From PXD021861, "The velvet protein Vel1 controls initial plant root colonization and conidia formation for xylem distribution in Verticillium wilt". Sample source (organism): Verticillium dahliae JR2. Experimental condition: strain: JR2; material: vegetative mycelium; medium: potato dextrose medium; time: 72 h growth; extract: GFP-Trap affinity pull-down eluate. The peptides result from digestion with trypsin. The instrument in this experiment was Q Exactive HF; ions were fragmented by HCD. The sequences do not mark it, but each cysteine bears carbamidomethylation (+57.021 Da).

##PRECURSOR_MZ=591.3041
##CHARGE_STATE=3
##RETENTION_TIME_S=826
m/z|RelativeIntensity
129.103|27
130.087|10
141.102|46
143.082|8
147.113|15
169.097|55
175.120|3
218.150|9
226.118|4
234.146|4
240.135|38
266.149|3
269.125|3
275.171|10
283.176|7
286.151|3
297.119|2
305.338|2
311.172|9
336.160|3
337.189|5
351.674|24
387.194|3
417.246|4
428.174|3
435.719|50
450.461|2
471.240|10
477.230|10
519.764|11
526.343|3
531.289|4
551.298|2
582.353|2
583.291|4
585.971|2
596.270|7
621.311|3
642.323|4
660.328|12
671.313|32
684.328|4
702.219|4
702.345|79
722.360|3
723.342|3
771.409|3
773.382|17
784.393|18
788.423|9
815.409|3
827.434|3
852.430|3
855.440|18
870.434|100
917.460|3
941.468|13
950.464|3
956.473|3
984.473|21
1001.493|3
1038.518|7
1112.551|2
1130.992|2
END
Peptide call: AAQREDLAEKENAQAK
ID confidence: near certain, 99%
Calculated monoisotopic mass: 1770.8860 Da; Mass error: +2.5 ppm; Cleavages seen: 10 of 15; Source protein: Altered inheritance of mitochondria protein 41 (AIM41, A0AA45AS33); Measured neutral mass: 1770.890 Da
Labelled peaks: 671.313 b6; 129.103 y1-18; 984.473 b9; 784.393 b7; 855.440 b8; 147.113 y1; 660.328 y6; 130.087 y1-17; 788.423 y7; 218.150 y2; 143.082 b2; 642.323 y6-18; 531.289 y5; 417.246 y4; 266.149 y5(2+); 917.460 y8; 771.409 y7-17; 621.311 b11(2+); 827.434 a8; 815.409 y14(2+); 336.160 b6(2+); 1112.551 b10; 551.298 y10(2+)